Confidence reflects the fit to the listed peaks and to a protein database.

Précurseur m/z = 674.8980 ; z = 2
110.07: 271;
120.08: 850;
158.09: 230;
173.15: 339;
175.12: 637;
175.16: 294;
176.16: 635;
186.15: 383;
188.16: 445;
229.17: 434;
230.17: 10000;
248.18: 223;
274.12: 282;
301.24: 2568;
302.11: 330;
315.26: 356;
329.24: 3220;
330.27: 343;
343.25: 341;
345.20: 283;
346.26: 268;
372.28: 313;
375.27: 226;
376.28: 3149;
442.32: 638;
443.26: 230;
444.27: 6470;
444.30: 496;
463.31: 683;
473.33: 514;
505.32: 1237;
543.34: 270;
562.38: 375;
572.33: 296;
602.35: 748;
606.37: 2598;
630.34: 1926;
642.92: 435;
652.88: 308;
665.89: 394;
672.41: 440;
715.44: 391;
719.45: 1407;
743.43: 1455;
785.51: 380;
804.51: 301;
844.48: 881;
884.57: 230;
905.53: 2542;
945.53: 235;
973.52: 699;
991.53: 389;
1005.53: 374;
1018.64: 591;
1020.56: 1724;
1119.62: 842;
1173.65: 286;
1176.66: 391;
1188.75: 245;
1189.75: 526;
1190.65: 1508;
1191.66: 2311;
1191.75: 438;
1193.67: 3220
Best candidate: [TMT6plex]-VDWLTEK[TMT6plex]
Chance of being right: 99%
Modifications: a TMT 6/10/11-plex tag on the N-terminus and a TMT 6/10/11-plex tag on K7 | Elemental formula: C57[13C]8H103N11[15N]2O17 | Precursor error: +0.8 ppm | Explained intensity: 64% | Measured neutral mass: 1347.781 Da | Residues whose order the peaks leave open: none
Ion assignments: 230.17 -> intact tag, 274.12 -> int DW-CO, 301.24 -> a_1, 302.11 -> int DW, 329.24 -> b_1, 376.28 -> y_1, 444.27 -> b_2, 505.32 -> y_2, 602.35 -> a_3, 606.37 -> y_3, 630.34 -> b_3, 665.89 -> p-H2O^2+, 715.44 -> a_4, 719.45 -> y_4, 743.43 -> b_4, 844.48 -> b_5, 905.53 -> y_5, 945.53 -> a_6, 973.52 -> b_6, 1020.56 -> y_6

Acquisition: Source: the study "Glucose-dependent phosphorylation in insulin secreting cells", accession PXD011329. Source species: Rattus norvegicus. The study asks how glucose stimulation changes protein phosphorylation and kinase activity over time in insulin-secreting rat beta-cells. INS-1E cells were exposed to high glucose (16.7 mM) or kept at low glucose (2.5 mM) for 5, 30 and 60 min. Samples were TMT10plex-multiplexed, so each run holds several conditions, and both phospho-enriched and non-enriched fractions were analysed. Conditions of this sample: strain: INS-1E; material: cell lysate; medium: Krebs-Ringer bicarbonate HEPES buffer; multiplexed conditions: high glucose 16.7 mM and low glucose 2.5 mM at 5, 30 and 60 min. Digest: trypsin. The instrument was LTQ Orbitrap Elite.